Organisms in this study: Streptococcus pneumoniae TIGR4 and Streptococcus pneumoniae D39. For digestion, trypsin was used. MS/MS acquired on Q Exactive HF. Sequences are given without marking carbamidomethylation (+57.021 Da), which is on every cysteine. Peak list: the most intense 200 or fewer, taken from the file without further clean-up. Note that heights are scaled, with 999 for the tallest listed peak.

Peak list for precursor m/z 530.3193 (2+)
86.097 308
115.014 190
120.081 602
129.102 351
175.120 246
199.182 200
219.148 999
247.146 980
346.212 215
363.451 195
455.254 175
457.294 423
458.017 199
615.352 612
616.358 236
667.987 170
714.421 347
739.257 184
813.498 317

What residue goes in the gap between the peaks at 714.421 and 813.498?
The two peaks differ by 99.077; this matches valine (V), residue mass 99.068.

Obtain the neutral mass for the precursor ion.
It comes to 1058.624 Da, via (m/z − 1.00728) × 2.

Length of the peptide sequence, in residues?
10 amino acid residues.

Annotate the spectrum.
120.081 is imm F; 175.120 is y1; 219.148 is a2; 247.146 is b2; 346.212 is b3; 457.294 is y4; 615.352 is y6; 616.358 is y6 M+1; 714.421 is y7; 813.498 is y8

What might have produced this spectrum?
1. FVVVSAPGKR, high, 99%

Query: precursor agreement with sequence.
Compared with the calculated m/z (530.3191), the error amounts to +0.4 ppm.